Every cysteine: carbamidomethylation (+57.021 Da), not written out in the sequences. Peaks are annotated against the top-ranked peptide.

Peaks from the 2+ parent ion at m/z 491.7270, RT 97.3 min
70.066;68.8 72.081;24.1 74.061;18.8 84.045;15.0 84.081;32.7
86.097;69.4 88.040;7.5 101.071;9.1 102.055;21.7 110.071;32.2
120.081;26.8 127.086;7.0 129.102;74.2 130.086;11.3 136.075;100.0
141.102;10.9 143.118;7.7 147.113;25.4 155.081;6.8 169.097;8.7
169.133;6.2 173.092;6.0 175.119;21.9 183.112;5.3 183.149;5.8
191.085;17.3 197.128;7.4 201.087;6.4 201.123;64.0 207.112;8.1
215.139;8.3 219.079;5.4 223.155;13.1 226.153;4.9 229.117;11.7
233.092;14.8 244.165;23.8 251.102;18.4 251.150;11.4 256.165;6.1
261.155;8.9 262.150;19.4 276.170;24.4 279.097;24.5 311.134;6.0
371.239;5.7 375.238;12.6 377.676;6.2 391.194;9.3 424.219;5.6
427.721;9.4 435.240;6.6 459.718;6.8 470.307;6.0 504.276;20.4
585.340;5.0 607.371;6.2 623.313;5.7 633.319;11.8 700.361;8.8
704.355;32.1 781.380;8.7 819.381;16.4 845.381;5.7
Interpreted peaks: 136.075 is imm(Y) | 86.097 is imm(L/I) | 704.355 is y6 | 279.097 is b2 | 175.119 is y1 | 102.055 is imm(E) | 504.276 is y4 | 262.150 is y2 | 251.102 is a2 | 819.381 is y7 | 84.045 is imm(E-H2O) | 633.319 is y5 | 391.194 is y3 | 88.040 is imm(D)
Candidate: YDAELESR [0.99]
Mods: none; Calculated mass: 981.4403 Da; Precursor mass error: -0.9 ppm; Matched intensity: 35%; Cleavages seen: 7 of 7; Protein's organism: Danio rerio; Observed mass: 981.439 Da; Residues the ladder does not order: none

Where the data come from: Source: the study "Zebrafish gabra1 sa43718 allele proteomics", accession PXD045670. The sample under study is from Danio rerio. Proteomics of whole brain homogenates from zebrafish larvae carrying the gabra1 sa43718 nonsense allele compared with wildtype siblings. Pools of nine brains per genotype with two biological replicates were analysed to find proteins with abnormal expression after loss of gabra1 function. Recorded for this sample: material: whole brain homogenate. The protease used was trypsin. The instrument was Q Exactive.